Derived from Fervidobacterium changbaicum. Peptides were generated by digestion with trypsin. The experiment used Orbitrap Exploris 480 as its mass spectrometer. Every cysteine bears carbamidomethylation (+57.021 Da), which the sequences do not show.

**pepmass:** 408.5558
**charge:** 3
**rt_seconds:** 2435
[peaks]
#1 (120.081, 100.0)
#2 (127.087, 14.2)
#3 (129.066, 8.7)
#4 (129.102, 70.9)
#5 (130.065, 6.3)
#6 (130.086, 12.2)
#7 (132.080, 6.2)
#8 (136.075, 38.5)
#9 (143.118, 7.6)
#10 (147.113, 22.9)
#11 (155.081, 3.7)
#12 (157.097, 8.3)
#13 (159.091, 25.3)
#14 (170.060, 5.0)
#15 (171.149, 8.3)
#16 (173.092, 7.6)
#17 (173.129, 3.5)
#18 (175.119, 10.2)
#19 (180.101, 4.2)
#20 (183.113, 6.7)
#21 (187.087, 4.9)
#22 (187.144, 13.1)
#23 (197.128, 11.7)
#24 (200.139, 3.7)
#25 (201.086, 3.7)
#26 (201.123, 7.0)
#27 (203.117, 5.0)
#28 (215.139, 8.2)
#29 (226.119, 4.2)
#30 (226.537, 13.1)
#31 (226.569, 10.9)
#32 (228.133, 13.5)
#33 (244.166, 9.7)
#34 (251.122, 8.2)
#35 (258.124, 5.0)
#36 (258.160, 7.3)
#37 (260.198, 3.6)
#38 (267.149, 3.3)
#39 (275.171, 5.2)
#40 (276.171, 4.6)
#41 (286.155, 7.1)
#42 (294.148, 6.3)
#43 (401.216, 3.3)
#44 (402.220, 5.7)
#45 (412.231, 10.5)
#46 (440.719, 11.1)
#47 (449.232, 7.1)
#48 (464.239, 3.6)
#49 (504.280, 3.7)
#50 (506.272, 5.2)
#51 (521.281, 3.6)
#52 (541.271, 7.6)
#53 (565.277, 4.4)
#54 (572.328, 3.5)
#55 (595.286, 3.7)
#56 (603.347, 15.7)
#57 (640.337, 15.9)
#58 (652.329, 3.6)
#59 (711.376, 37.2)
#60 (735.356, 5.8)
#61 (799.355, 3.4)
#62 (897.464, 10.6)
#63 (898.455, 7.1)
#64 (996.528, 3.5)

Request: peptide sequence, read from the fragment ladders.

Precursor record: m/z 408.5558 | charge 3+ | neutral mass 1222.646 Da.

y-ion ladder, read starting at the C-terminus, from H2O plus a proton (19.018):
y1 147.113: +128.095 = K
y(n) 275.171: +128.058 = tentatively Q, or A + G, order unknown
y(n) 412.231: +137.060 = H
y(n) 541.271: +129.040 = E
y(n) 640.337: +99.066 = V
y(n) 711.376: +71.039 = A
y(n) 897.464: +186.088 = W
y(n) 996.528: +99.064 = V
Subtract the last y ion from the whole peptide (MH+): 227.12 = tentatively A + R, or L/I + N, or Q + V, order unknown

b series (read from the N-terminus; start 1.007, a proton):
b(n) 129.066: +128.059 = tentatively Q, or A + G, order unknown
b(n) 228.133: +99.067 = V

Partial sequence: [gap 128.059]VVWAVEH[gap 128.058]K.

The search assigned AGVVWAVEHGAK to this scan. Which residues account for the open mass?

AG accounts for the 128.059 gap (calc. 128.059).
GA accounts for the 128.058 gap (calc. 128.059).
The whole peptide comes to 1222.646 Da, against 1222.646 measured.

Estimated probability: 0.99
Marked peaks:
- b2, 129.066
- y1-H2O, 129.102
- y1-NH3, 130.086
- y1, 147.113
- immonium W, 159.091
- a3, 200.139
- y2-NH3, 201.123
- b3, 228.133
- y3, 275.171
- y4, 412.231
- y8-NH3^2, 440.719
- y8^2, 449.232
- y5, 541.271
- y6, 640.337
- y7, 711.376
- y8, 897.464
- y9, 996.528